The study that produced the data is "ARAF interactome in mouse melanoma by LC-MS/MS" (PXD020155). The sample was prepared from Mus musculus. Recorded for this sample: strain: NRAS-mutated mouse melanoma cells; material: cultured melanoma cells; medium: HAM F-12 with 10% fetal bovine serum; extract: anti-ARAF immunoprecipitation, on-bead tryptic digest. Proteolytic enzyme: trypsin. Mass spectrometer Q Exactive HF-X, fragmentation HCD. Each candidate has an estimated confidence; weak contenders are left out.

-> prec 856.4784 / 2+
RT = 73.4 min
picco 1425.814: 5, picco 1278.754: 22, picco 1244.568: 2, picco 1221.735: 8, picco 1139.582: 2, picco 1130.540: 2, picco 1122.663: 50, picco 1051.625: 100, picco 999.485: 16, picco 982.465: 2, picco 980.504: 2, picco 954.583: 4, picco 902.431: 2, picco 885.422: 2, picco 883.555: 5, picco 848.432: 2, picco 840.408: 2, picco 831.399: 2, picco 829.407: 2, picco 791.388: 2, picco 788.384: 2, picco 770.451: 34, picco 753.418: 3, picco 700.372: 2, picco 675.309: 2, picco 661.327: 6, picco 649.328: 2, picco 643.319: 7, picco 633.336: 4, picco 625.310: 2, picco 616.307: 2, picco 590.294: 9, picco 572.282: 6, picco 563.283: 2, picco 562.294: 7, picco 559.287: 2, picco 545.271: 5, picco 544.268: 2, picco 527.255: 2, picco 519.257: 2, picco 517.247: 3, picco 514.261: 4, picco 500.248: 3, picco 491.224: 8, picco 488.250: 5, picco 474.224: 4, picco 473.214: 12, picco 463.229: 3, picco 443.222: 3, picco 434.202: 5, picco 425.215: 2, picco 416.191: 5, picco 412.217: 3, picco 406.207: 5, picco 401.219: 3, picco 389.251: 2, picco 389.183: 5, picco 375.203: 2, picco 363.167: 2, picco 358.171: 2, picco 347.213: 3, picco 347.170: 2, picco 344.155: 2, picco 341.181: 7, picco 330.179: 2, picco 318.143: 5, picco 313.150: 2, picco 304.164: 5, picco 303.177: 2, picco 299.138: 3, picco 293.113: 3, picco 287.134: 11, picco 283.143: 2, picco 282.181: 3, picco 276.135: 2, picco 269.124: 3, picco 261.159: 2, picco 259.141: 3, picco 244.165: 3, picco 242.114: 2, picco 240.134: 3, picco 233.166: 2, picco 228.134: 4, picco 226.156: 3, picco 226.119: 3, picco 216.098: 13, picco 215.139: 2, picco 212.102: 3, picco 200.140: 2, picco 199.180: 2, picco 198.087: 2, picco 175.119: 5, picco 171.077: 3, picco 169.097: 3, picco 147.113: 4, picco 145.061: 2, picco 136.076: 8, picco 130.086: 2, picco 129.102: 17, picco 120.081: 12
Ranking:
* SGAAFGVAPALPGQVTIR	99%
Modified residues: none | Formula: C77H126N22O22 | Calculated monoisotopic mass: 1710.9417 Da | Protein: Mex3 RNA binding family member A (Mex3a, G3UYU0) | Position in protein: 210-227 | Taxon: Mus musculus | Neutral mass: 1710.942 Da
Peak assignments: y(10) (1051.625); y(11) (1122.663); y(7) (770.451); y(13) (1278.754); b(3) (216.098); imm(F) (120.081); b(6)-18 (473.214); b(4) (287.134); b(7) (590.294); b(6) (491.224); y(12) (1221.735); a(7) (562.294); b(8)-18 (643.319); b(7)-18 (572.282); b(8) (661.327); y(14) (1425.814); b(5) (434.202); int. FGV (304.164); b(5)-18 (416.191); a(5) (406.207); y(1) (175.119); int. QV (228.134); a(8) (633.336); y(9) (954.583); int. AP (169.097); b(4)-18 (269.124); a(6) (463.229); a(4) (259.141); int. APA (240.134); int. PAL (282.181); y(7)-17 (753.418); int. GAAF (347.170); int. AFGV (375.203); b(2) (145.061); int. AFG (276.135); y(3) (389.251); b(3)-18 (198.087); int. QV-28 (200.140); int. TI (215.139)